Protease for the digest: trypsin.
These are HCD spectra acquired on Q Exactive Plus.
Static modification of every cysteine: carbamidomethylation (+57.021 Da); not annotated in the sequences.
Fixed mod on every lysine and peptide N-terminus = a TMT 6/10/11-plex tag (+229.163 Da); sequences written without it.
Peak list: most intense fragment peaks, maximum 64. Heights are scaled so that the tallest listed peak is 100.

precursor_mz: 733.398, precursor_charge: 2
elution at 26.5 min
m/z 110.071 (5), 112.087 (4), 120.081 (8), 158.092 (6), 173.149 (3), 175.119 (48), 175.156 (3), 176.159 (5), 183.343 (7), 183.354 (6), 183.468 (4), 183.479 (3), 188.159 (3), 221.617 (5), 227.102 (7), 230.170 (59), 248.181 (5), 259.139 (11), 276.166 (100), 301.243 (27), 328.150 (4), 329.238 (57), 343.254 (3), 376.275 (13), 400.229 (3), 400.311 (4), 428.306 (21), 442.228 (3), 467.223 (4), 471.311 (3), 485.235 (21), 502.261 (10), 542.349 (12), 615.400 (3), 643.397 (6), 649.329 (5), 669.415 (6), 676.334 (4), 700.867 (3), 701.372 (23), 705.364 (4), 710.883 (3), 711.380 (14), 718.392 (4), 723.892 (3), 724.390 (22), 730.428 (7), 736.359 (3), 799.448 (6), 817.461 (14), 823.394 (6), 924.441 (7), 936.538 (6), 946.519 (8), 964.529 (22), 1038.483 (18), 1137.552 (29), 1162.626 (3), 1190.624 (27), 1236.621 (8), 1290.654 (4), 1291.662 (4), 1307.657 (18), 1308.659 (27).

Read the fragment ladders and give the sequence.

Charge 2+ and m/z 733.398 put the neutral mass of the precursor at 1464.781 Da.

y series | from C-terminus | start H2O + H+ (19.018):
y1 175.119: +156.101 = R
y2 276.166: +101.047 = T
y4 502.261: +226.095 = perhaps E + P (order unknown)
y5 649.329: +147.068 = F
y6 736.359: +87.030 = S
y7 823.394: +87.035 = S
y8 924.441: +101.047 = T
y9 1038.483: +114.042 = N
y10 1137.552: +99.069 = V
From: last y ion; to: whole peptide (MH+); difference: 328.24 = V with the terminal +229.16

From a start of one proton (1.007), the b ions read from the N-terminal end:
b1 329.238: +328.231 = V with the terminal +229.16
b2 428.306: +99.068 = V
b3 542.349: +114.043 = N
b4 643.397: +101.048 = T
b5 730.428: +87.031 = S
b6 817.461: +87.033 = S
b7 964.529: +147.068 = F
b9 1190.624: +226.095 = perhaps E + P (order unknown)
b10 1291.662: +101.038 = T
From the final b ion to the full peptide (MH+, water subtracted): 156.12 = R

What the steps support is VVNTSSF[gap 226.095]TR; they leave the rest open.

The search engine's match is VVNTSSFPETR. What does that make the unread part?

226.095 = PE (calculated 226.095)
The peptide's calculated mass is 1464.778 Da.

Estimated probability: 99%
Assignments: imm(R-NH3) = 112.087; imm(F) = 120.081; y1-NH3 = 158.092; y1 = 175.119; int. PE = 227.102; cleaved tag = 230.170; y2-NH3 = 259.139; y2 = 276.166; a1 = 301.243; int. PET = 328.150; b1 = 329.238; a2 = 400.311; b2 = 428.306; y4-NH3 = 485.235; y4 = 502.261; b3 = 542.349; a4 = 615.400; b4 = 643.397; y5 = 649.329; prec-H2O(2+) = 724.390; b5 = 730.428; y6 = 736.359; b6-H2O = 799.448; b6 = 817.461; y7 = 823.394; y8 = 924.441; a7 = 936.538; b7-H2O = 946.519; b7 = 964.529; y9 = 1038.483; y10 = 1137.552; a9 = 1162.626; b9 = 1190.624; b10 = 1291.662